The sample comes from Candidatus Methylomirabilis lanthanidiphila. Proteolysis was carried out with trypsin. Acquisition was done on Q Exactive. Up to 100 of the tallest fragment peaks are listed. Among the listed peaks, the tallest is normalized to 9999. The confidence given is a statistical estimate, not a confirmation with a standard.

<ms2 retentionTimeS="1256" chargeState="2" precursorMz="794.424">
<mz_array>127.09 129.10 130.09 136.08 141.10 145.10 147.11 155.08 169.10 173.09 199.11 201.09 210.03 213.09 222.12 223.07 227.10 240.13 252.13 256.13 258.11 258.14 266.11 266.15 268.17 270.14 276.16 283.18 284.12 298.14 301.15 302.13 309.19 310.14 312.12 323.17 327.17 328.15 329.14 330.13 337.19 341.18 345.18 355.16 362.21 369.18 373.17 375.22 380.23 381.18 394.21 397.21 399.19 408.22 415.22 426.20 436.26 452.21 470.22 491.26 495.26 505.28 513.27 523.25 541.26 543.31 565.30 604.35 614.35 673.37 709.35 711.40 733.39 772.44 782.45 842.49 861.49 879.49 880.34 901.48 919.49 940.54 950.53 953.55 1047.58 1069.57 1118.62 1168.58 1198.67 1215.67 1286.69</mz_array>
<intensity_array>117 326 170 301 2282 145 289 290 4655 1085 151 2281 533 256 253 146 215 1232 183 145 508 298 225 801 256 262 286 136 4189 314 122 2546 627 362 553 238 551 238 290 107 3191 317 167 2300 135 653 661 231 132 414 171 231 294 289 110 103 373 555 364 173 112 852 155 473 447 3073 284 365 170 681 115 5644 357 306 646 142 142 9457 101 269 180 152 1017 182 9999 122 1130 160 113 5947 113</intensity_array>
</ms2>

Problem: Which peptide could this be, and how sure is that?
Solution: AETAPAPAPAPAPAVEK (very high, 99%)

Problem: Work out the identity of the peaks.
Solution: 1047.58 y11; 879.49 y9; 1215.67 y13; 711.40 y7; 169.10 internal-AP; 284.12 b3-18; 337.19 internal-APAP; 543.31 y5; 302.13 b3; 355.16 b4-18; 141.10 internal-AP-28; 201.09 b2; 240.13 internal-APA; 1118.62 y12; 173.09 a2; 950.53 y10; 505.28 internal-PAPAPA; 266.15 internal-PAP; 373.17 b4; 782.45 y8; 452.21 b5-18; 523.25 b6-18; 541.26 b6; 436.26 internal-PAPAV; 470.22 b5; 129.10 y1-18; 341.18 internal-TAPA; 258.14 y2-18; 399.19 internal-ETAP; 147.11 y1; 276.16 y2; 565.30 internal-PAPAVE; 270.14 internal-TAP; 268.17 internal-PAV; 375.22 y3; 397.21 internal-PAVE; 252.13 internal-TAP-18; 614.35 y6; 130.09 y1-17; 345.18 a4; 513.27 a6; 709.35 b8

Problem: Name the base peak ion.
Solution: The signal at m/z 1047.58 is annotated y11: the last 11 residues (PAPAPAPAVEK), charge 1+.

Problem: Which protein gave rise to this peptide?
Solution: Histone (MELA_02466, A0A564ZN54), residues 61 to 77.

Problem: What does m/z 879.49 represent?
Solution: The signal at m/z 879.49 corresponds to y9, namely the last 9 residues (PAPAPAVEK), charge 1+.